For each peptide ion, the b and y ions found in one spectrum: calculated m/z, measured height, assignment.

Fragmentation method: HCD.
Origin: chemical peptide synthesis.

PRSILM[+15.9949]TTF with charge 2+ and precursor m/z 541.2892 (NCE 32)
166.086	100	y1
254.161	3	b2
267.134	65	y2
357.702	29	b6(2+)
368.182	4	y3
408.226	6	b7(2+)
454.277	9	b4
458.750	6	b8(2+)
567.361	30	b5
714.397	80	b6
741.385	7	y6
815.444	44	b7
916.492	31	b8

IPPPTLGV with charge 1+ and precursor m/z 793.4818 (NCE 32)
211.144	15	b2
288.192	1	y3
308.197	4	b3
486.292	11	y5
506.297	9	b5
583.345	100	y6
619.381	6	b6
676.403	1	b7
680.398	95	y7

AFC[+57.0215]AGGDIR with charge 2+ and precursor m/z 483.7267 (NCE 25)
175.119	6	y1
219.113	29	b2
288.203	16	y2
374.674	83	y7(2+)
379.143	34	b3
403.230	2	y3
448.208	13	y8(2+)
450.181	3	b4
460.251	12	y4
517.273	86	y5
588.310	94	y6
748.341	100	y7

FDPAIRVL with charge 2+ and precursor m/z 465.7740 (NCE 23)
263.103	11	b2
334.726	100	y6(2+)
387.271	1	y3
392.240	2	y7(2+)
500.355	3	y4
571.393	3	y5
668.445	25	y6
783.472	1	y7

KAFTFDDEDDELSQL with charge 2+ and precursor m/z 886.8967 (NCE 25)
132.102	7	y1
200.139	9	b2
260.160	98	y2
347.193	100	y3
448.255	17	b4
460.277	13	y4
589.319	5	y5
592.741	12	b10(2+)
595.324	20	b5
657.262	74	b11(2+)
710.351	24	b6
757.320	42	b13(2+)
821.349	38	b14(2+)
825.378	18	b7
954.420	18	b8
1069.447	13	b9
1184.474	26	b10
1313.517	81	b11
1426.586	74	y12
1513.633	17	b13